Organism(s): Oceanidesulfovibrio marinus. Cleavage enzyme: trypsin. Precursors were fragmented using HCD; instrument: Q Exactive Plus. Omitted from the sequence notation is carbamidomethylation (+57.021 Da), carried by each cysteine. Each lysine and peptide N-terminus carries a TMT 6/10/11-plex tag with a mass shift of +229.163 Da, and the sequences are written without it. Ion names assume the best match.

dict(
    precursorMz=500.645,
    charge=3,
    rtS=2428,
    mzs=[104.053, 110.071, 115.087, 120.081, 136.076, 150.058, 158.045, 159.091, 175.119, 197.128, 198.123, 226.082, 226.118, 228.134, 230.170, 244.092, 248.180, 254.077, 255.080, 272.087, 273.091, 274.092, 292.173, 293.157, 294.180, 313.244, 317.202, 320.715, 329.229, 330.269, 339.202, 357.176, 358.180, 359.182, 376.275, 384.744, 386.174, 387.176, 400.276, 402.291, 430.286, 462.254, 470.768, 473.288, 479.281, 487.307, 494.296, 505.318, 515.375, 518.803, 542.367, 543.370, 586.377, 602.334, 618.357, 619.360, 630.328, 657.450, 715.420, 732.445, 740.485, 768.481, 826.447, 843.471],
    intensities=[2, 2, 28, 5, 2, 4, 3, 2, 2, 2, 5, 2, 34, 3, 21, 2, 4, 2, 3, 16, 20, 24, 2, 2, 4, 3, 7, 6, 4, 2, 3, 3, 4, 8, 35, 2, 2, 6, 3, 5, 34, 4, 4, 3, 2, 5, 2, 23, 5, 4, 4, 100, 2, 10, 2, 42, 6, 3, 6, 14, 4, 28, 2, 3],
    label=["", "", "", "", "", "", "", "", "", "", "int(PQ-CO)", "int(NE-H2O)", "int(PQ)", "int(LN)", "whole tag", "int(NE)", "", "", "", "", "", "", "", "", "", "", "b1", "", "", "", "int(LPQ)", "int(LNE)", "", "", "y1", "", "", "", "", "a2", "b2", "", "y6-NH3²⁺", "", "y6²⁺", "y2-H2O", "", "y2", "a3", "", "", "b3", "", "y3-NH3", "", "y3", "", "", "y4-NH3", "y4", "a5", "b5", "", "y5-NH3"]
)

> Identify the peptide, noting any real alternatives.
SILPQLNEK, 99%